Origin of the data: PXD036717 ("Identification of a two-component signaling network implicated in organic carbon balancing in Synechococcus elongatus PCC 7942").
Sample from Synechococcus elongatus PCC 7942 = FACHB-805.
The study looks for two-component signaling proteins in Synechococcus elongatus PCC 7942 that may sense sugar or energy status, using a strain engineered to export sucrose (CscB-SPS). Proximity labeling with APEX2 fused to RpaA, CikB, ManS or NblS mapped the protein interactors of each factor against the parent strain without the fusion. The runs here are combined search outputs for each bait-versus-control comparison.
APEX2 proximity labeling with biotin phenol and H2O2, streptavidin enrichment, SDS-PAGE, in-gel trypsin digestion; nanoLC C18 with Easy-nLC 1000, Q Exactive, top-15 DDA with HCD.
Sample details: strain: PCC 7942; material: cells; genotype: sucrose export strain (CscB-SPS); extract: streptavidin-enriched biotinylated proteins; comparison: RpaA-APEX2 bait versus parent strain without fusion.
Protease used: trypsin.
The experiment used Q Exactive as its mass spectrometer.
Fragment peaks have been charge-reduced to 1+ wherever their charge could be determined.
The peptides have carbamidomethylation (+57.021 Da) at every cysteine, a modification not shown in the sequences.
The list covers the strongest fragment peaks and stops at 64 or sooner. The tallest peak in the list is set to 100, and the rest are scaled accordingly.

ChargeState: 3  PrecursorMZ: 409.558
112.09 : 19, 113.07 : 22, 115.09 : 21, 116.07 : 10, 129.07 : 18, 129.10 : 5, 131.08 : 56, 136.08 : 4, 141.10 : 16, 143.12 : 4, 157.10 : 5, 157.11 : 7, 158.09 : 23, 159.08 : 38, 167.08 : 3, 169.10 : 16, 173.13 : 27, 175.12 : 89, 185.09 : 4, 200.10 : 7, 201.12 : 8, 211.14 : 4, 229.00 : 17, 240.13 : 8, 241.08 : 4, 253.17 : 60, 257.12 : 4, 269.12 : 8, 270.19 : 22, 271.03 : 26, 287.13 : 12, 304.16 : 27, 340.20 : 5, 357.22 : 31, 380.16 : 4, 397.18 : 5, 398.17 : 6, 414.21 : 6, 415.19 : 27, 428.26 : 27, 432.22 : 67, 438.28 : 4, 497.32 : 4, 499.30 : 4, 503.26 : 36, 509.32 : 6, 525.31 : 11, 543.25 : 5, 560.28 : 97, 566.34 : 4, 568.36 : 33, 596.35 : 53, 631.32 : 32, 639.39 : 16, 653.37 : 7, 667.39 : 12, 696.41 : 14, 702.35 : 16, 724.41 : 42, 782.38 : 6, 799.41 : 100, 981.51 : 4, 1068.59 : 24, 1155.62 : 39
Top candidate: ASLRPAAGAQER
How sure: 0.99
Runners-up: n/a
Chemical formula: C50H87N19O17; Calculated mass: 1225.6527 Da; Bond coverage: 10 of 11; From protein: Phycobiliprotein ApcE (apcE, P28035); Position in protein: 687-698; Neutral mass: 1225.652 Da; Order not shown by the fragments: L3-R4
Peaks accounted for:
m/z 175.12: y1
m/z 304.16: y2
m/z 432.22: y3
m/z 503.26: y4
m/z 560.28: y5
m/z 631.32: y6
m/z 702.35: y7
m/z 799.41: y8
m/z 1068.59: y10
m/z 1155.62: y11
m/z 159.08: b2
m/z 428.26: b4
m/z 525.31: b5
m/z 596.35: b6
m/z 667.39: b7
m/z 724.41: b8
m/z 157.11: y1-H2O
m/z 158.09: y1-NH3
m/z 287.13: y2-NH3
m/z 414.21: y3-H2O
m/z 415.19: y3-NH3
m/z 543.25: y5-NH3
m/z 782.38: y8-NH3
m/z 131.08: a2
m/z 497.32: a5
m/z 568.36: a6
m/z 639.39: a7
m/z 696.41: a8
m/z 129.07: int(AG)
m/z 141.10: int(PA-CO)
m/z 169.10: int(PA)
m/z 173.13: int(SL-CO)
m/z 200.10: int(AQ)
m/z 201.12: int(SL)
m/z 240.13: int(PAA)
m/z 257.12: int(GAQ)
m/z 270.19: int(LR)
m/z 357.22: int(SLR)
m/z 438.28: int(LRPA)
m/z 112.09: Imm-R-NH3